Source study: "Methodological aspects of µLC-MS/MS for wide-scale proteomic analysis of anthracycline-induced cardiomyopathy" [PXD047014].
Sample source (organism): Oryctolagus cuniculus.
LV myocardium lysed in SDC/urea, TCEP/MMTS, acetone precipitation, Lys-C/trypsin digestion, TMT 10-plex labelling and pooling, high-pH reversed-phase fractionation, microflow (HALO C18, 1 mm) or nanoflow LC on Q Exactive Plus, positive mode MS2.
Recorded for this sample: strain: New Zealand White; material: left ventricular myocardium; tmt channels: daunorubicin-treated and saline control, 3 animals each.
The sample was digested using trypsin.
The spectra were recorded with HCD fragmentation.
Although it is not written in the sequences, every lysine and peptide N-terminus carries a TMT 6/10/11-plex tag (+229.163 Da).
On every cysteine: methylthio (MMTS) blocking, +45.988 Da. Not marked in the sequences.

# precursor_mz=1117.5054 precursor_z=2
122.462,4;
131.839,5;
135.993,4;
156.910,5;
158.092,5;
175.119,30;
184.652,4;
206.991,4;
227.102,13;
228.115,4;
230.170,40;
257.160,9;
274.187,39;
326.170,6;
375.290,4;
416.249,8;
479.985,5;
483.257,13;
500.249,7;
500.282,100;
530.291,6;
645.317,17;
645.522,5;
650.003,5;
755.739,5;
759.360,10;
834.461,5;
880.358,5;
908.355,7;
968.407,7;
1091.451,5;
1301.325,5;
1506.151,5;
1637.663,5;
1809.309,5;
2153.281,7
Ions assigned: [(158.092, "y1-NH3"), (175.119, "y1"), (227.102, "int PE"), (230.170, "whole tag"), (257.160, "y2-NH3"), (274.187, "y2"), (326.170, "int PEV"), (416.249, "b1"), (483.257, "y4-NH3"), (500.282, "y4"), (530.291, "b2"), (645.317, "b3"), (759.360, "b4"), (880.358, "a5"), (908.355, "b5")]
Candidate: WNDNCPNWNTVDPEVR, 0.99
Mods: only the fixed ones
Formula: C93[13C]4H141N26[15N]O30S2
Theoretical neutral mass: 2232.9884 Da
Precursor mass error: +3.5 ppm
Matched intensity: 75%
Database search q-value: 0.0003
Stretches of unproven order: P6-D12, P13-E14